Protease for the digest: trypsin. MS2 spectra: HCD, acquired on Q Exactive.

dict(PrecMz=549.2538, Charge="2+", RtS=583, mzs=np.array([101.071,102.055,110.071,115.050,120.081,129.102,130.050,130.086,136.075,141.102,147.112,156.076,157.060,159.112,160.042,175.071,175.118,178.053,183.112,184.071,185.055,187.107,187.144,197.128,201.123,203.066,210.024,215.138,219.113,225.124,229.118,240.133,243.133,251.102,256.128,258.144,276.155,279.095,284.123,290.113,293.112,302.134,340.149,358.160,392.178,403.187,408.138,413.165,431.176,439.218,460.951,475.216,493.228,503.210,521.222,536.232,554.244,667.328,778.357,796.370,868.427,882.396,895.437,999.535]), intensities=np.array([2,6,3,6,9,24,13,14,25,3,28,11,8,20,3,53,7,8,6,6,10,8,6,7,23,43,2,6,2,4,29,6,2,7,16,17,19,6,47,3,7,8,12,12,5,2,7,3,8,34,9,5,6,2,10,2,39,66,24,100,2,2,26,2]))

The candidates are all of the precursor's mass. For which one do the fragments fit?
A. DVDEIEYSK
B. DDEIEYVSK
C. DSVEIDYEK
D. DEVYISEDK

C, that is, DSVEIDYEK.

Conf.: 0.99
Peak labels:
796.37  y6+
667.33  y5+
175.07  a2+
284.12  b3-H2O+
203.07  b2+
554.24  y4+
439.22  y3+
229.12  internal-VE
147.11  y1+
895.44  y7+
136.08  imm. Y
778.36  y6-H2O+
129.10  y1-H2O+
201.12  internal-VE-CO
159.11  internal-SV-CO
276.16  y2+
258.14  y2-H2O+
130.09  y1-NH3+
358.16  internal-EID
340.15  internal-EID-H2O
185.06  b2-H2O+
521.22  internal-EIDY
302.13  b3+
431.18  b4+
187.11  internal-SV
408.14  internal-DYE
251.10  internal-DY-CO
293.11  internal-YE
102.06  imm. E
215.14  internal-EI-CO
279.10  internal-DY
392.18  internal-IDY
225.12  internal-EI-H2O
413.17  b4-H2O+
536.23  y4-H2O+
243.13  internal-EI